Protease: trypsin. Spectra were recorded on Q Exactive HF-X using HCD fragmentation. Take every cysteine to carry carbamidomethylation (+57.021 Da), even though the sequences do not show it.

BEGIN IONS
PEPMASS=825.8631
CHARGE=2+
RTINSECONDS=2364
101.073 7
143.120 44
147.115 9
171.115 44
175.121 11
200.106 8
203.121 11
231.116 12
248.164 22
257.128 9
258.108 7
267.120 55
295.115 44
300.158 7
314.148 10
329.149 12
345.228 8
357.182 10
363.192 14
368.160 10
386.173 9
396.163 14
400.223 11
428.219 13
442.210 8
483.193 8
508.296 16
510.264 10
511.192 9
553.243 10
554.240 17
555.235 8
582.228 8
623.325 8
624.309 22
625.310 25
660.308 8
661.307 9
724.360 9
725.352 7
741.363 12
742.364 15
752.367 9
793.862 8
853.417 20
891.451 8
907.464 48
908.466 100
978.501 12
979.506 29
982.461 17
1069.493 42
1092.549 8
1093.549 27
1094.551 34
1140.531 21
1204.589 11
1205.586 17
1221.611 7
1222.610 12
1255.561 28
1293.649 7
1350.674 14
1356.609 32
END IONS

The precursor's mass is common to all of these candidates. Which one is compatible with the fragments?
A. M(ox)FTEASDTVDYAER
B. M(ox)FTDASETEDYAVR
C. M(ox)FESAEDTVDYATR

Candidate B.

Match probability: 0.99
Peaks accounted for:
a2	267.120
b2	295.115
y9	1069.493
y12	1356.609
y11	1255.561
y10	1140.531
y7	853.417
y8	982.461
y4	508.296
b3	396.163
b2-CH4SO	231.116
y1	175.121
y6	752.367
b4	511.192
parent-CH4SO^2+	793.862
y3	345.228
y5	623.325
b5	582.228
Probably mixed in: AVEGAQNAPSVNFDTK, 2+, precursor 824.41. Ions: y1 147.115, b2 171.115, y2 248.164, b3 300.158, b4 357.182, y3 363.192, b5 428.219, y4 510.264, y5 624.309, b8 741.363, y8 907.464, y9 978.501, y10 1092.549